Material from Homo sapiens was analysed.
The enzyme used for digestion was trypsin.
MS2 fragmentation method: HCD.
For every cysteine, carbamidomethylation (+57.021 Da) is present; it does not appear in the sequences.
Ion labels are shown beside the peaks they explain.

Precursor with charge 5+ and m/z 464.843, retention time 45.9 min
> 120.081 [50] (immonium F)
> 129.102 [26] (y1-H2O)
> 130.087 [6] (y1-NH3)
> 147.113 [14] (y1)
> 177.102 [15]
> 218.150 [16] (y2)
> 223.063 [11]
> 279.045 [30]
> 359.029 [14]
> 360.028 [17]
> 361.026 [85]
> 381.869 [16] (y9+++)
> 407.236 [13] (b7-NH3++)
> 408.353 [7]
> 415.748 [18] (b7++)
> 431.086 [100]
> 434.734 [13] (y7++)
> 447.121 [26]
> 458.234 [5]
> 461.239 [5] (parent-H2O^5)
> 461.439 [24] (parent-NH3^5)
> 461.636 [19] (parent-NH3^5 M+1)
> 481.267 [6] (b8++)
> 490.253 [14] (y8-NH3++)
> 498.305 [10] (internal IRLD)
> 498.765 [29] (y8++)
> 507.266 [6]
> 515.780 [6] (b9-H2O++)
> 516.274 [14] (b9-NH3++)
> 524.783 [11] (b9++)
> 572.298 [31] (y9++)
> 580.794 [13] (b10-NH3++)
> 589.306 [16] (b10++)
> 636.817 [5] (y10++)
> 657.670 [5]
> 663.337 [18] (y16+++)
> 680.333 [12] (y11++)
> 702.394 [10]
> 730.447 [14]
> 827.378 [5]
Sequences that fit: {"KGFIRLDMSEFQERHEVAK": "very high"}
Calculated monoisotopic mass: 2319.1794 Da
Matched intensity: 54%
Bonds covered: 9 of 18
Order not fixed by the main ion series: K1-F3, I4-D7, E13-V17